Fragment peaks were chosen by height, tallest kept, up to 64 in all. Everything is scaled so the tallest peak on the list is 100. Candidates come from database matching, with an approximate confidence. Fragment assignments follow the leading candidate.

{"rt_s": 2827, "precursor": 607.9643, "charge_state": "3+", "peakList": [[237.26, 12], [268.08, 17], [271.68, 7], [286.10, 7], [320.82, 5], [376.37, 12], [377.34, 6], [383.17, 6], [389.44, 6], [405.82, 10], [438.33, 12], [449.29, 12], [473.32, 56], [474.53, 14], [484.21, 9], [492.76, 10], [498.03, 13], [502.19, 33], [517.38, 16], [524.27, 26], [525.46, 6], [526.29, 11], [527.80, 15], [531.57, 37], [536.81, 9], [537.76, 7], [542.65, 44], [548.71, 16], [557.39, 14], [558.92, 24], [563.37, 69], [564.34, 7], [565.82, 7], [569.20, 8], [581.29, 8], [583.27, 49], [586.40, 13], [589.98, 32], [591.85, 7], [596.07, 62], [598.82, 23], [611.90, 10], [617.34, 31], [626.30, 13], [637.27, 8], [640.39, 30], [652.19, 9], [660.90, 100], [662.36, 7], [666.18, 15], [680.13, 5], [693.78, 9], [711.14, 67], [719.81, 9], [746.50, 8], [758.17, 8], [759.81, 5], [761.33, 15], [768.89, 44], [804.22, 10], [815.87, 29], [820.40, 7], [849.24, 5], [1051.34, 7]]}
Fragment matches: 237.26 is y2^2; 268.08 is b3-18; 271.68 is y3-98^2; 286.10 is b3; 320.82 is y3^2; 376.37 is y1; 383.17 is b4-18; 405.82 is y5^2; 449.29 is y6^2; 473.32 is y2; 484.21 is b5-18; 492.76 is y7^2; 502.19 is b5; 526.29 is b12-18^2; 563.37 is y10-98^2; 581.29 is b6-18; 591.85 is b13^2; 626.30 is b14-98^2; 640.39 is y3; 660.90 is y11^2; 662.36 is y12-98^2; 711.14 is y12^2; 768.89 is y13^2; 804.22 is y14^2; 820.40 is b9-18
Putative IDs:
* (ac)-ATADTPAPASSGLS(ph)PK(tmt): 99%
Elemental formula: C72[13C]4H126N18[15N]O30P
Theoretical neutral mass: 1820.8760 Da
Mass error: -2.7 ppm
Intensity explained: 47%
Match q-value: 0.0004
Taxon: Homo sapiens
Observed mass: 1820.871 Da

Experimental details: Origin (species): Homo sapiens. The study examines how short (3 h) amino acid withdrawal remodels the phosphoproteome of cytosolic and nuclear fractions of HEK293T cells. Fractionated samples from fed and starved cells were combined by TMT labelling, enriched for phosphopeptides and split into high-pH fractions. Conditions of this sample: strain: HEK293T; material: cells; extract: phosphopeptide enrichment (Fe-NTA); fraction: 3. Protein cleavage by trypsin. Spectra were recorded on Orbitrap Fusion Lumos using CID fragmentation. Fragments were measured at unit resolution, so match them within 0.5 m/z.